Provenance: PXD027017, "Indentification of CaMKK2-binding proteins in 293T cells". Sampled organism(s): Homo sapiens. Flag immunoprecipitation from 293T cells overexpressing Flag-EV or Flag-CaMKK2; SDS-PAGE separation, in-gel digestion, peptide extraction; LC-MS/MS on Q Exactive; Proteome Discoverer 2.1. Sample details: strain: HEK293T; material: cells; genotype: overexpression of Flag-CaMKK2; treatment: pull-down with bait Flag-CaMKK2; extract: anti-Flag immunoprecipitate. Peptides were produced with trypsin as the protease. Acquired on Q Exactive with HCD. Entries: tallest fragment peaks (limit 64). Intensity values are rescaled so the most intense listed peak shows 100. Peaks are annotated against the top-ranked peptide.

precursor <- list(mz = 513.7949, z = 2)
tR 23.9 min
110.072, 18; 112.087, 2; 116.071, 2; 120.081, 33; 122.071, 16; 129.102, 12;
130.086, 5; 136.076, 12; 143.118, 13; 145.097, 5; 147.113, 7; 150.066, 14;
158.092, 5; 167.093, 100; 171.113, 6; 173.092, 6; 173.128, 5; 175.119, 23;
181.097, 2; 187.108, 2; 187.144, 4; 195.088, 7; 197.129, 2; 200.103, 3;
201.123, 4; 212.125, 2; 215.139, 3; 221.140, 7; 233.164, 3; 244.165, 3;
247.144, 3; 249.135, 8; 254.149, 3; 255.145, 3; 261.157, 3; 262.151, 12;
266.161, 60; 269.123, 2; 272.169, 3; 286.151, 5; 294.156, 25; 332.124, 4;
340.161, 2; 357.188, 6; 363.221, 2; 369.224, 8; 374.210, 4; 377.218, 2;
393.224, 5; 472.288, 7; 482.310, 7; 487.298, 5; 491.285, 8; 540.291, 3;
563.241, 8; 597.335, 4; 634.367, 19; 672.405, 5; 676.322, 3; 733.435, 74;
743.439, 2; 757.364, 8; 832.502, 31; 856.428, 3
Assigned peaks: y1 at 175.119, y3 at 374.210, y4 at 487.298, y5 at 634.367, y6 at 733.435, y7 at 832.502, b1 at 195.088, b2 at 294.156, b3 at 393.224, b4 at 540.291, y1-NH3 at 158.092, y2-NH3 at 286.151, y3-NH3 at 357.188, a1 at 167.093, a2 at 266.161, int(AQ) at 200.103, int(FI-CO) at 233.164, int(VF) at 247.144, int(FI) at 261.157, H immonium at 110.072, R-NH3 immonium at 112.087, F immonium at 120.081
Match: (cam)-HVVFIAQR
P(correct): 0.55
Not ruled out: H(cam)VVFIAQR (0.35)
Positional isomers that this scan does not fully resolve.
Protein match: Small ribosomal subunit protein eS7 (RPS7, P62081); Protein's organism: Homo sapiens; Observed mass: 1025.575 Da